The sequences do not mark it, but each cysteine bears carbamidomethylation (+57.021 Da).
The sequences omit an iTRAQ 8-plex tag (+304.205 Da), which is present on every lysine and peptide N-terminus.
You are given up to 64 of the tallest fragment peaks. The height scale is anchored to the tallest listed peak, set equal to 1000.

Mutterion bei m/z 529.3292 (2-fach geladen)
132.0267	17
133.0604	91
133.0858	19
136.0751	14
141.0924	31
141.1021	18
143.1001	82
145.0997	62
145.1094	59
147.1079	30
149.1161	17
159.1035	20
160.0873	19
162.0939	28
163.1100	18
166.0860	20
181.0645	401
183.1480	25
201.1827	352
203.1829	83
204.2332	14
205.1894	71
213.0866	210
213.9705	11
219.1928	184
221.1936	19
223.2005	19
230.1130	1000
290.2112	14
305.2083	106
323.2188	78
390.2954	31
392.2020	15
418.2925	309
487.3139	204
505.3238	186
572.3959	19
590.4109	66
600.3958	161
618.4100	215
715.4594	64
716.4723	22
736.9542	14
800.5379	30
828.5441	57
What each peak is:
133.0604 y1
230.1130 y2
418.2925 b1
505.3238 b2
618.4100 b3
715.4594 b4
828.5441 b5
213.0866 y2-NH3
487.3139 b2-H2O
600.3958 b3-H2O
390.2954 a1
590.4109 a3
305.2083 whole tag
ID: ISLPLPN (high, 95%) / LSLPLPN (very low, 5%)
I/L variants: identical fragment masses.
Mods: only the fixed ones; Elemental formula: C42[13C]7H84N11[15N]O13; Calculated mass: 1056.6486 Da; Intensity explained: 60%; Backbone bonds with an ion: 6 of 6; Neutral mass: 1056.644 Da; Order taken from the database: none

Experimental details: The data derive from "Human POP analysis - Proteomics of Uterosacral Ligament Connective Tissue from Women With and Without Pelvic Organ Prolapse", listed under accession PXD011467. In terms of species, the sample is from Homo sapiens. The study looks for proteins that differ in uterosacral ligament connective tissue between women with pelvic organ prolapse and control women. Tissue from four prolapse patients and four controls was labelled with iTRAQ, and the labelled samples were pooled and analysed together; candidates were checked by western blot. Conditions of this sample: material: uterosacral ligament connective tissue. The digesting enzyme was trypsin. These spectra were measured on Q Exactive.